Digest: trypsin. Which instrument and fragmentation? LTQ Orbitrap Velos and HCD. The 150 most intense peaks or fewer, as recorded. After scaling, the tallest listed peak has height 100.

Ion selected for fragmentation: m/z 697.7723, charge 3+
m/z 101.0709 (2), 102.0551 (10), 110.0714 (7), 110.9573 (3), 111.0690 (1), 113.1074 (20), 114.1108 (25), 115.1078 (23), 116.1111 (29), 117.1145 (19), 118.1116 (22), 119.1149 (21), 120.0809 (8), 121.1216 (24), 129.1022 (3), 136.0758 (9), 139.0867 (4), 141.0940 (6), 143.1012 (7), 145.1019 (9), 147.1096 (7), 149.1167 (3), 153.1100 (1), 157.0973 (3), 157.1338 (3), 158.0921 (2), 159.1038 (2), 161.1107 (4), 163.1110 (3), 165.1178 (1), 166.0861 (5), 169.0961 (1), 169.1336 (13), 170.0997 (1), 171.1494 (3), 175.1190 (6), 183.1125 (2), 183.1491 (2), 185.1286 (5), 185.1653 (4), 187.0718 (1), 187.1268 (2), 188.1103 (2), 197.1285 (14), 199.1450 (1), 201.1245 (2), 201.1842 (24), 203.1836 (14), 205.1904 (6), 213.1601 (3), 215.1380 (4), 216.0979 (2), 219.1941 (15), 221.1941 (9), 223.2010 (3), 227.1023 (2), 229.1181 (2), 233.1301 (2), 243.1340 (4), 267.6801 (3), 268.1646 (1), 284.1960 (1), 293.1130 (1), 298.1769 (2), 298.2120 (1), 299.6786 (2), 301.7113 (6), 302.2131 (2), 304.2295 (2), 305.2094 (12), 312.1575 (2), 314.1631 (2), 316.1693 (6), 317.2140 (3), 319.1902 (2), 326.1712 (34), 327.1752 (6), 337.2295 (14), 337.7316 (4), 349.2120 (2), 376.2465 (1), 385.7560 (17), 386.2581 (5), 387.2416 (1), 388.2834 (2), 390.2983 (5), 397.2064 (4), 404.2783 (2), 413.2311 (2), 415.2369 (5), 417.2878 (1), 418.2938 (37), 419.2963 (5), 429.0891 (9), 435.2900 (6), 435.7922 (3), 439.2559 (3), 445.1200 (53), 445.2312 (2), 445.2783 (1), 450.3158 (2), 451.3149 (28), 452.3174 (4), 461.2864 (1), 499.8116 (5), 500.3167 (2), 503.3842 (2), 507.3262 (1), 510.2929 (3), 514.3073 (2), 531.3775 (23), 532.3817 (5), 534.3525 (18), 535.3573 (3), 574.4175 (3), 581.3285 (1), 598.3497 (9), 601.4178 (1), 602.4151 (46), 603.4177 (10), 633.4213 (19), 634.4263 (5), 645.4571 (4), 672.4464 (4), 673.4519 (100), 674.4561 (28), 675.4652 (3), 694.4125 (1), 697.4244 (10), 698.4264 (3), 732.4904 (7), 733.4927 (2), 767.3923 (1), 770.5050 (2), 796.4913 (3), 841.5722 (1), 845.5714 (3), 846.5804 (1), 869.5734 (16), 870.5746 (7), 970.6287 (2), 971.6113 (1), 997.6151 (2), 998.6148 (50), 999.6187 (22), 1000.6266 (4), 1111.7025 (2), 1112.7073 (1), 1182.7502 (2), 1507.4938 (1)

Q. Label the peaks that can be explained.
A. 673.4519: b4 | 998.6148: b7 | 602.4151: b3 | 418.2938: b1 | 326.1712: PVE internal | 116.1111: reporter ion | 451.3149: y1 | 674.4561: b4 iso1 | 114.1108: reporter ion | 121.1216: reporter ion | 115.1078: reporter ion | 531.3775: b2 | 118.1116: reporter ion | 999.6187: b7 iso1 | 119.1149: reporter ion | 113.1074: reporter ion | 117.1145: reporter ion | 633.4213: y3-CH4SO | 534.3525: y2-CH4SO | 869.5734: b6 | 305.2094: cleaved tag | 603.4177: b3 iso1 | 102.0551: E immonium | 598.3497: y2 | 870.5746: b6 iso1 | 732.4904: y4-CH4SO | 327.1752: PVE internal iso1 | 390.2983: a1 | 634.4263: y3-CH4SO iso1 | 419.2963: b1 iso1 | 532.3817: b2 iso1 | 452.3174: y1 iso1 | 645.4571: a4 | 1000.6266: b7 iso2 | 397.2064: APVE internal | 574.4175: a3 | 675.4652: b4 iso2 | 267.6801: y2-CH4SO 2+ | 845.5714: y5-CH4SO | 535.3573: y2-CH4SO iso1 | 796.4913: y4 | 439.2559: PVEL internal | 317.2140: y3-CH4SO 2+ | 510.2929: PVELA internal | 503.3842: a2 | 770.5050: b5 | 1111.7025: b8 | 970.6287: a7 | 299.6786: y2 2+ | 349.2120: y3 2+ | 733.4927: y4-CH4SO iso1 | 413.2311: VELA internal | 268.1646: APV internal | 841.5722: a6 | 284.1960: ALV internal | 846.5804: y5-CH4SO iso1 | 581.3285: y2-NH3 | 298.2120: LAL internal | 1112.7073: b8 iso1

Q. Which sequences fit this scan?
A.
- [iTRAQ8plex]-ILAAPVELALVVM[Oxidation]K[iTRAQ8plex] - 0.99

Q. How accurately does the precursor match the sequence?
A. That is an error of -2.3 ppm, since the calculated m/z is 697.7739.

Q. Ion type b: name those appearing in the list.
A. b1, b2, b3, b4, b5, b6, b7 and b8.

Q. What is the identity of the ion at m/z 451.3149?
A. It is y1 at m/z 451.3149: the last residue (K), charge 1+.

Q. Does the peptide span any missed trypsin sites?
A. None present.